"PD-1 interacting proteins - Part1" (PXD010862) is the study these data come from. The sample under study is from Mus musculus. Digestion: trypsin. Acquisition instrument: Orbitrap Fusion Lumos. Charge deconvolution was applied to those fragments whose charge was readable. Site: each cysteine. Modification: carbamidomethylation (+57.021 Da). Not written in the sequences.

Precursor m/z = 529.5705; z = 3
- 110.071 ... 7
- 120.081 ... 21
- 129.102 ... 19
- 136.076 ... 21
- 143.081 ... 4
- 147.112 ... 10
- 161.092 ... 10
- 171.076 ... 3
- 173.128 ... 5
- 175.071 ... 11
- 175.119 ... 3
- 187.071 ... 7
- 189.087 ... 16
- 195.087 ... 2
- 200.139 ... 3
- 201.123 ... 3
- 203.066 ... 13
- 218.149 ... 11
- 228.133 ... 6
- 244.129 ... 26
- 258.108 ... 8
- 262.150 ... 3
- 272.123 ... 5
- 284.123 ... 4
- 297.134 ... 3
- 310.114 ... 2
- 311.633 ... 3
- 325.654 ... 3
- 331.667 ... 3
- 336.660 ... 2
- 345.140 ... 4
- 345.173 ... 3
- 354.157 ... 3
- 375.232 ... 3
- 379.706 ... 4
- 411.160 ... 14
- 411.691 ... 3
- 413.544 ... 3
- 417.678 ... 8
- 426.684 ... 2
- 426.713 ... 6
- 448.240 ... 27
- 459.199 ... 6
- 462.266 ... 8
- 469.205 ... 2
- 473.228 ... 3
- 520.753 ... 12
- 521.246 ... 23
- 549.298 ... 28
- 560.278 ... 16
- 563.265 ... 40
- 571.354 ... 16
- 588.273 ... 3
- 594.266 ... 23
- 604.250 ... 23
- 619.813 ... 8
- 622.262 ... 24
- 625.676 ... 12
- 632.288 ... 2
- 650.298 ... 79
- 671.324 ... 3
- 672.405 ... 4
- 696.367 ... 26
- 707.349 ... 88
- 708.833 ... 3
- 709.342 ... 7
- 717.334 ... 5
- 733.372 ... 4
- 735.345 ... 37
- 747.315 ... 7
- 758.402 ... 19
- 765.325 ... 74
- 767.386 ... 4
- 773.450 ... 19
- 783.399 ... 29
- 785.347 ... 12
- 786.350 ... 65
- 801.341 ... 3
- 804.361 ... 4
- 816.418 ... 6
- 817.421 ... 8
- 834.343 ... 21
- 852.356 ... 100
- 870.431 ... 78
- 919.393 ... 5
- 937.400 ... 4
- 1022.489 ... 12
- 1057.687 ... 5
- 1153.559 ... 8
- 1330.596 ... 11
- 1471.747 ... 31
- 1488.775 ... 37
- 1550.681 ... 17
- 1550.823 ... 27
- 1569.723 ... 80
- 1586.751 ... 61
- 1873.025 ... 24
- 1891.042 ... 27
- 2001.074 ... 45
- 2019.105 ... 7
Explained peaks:
110.071 Imm-H
120.081 Imm-F
129.102 y1-H2O
136.076 Imm-Y
147.112 y1
200.139 y2-H2O
201.123 y2-NH3
218.149 y2
311.633 b5^2
325.654 y6^2
354.157 b3-H2O
411.691 b7^2
417.678 y8-H2O^2
426.684 y8^2
448.240 y4
459.199 b4
469.205 b8^2
563.265 y5
594.266 a5
604.250 b5-H2O
622.262 b5
632.288 y6-H2O
650.298 y6
707.349 a6
717.334 b6-H2O
735.345 b6
747.315 y7-H2O
765.325 y7
804.361 b7-H2O
834.343 y8-H2O
852.356 y8
919.393 b8-H2O
937.400 b8
Matches: {"FSHSYLSDSDTEAK": 0.99}
Mods: none
Molecular formula: C68H99N17O27
Theoretical neutral mass: 1585.6896 Da
Explained intensity: 41%
Backbone bonds with an ion: 9 of 13
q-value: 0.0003
From protein: Unconventional myosin-XVIIIa (Myo18a, Q9JMH9)
Protein positions: 2031-2044
Species: Mus musculus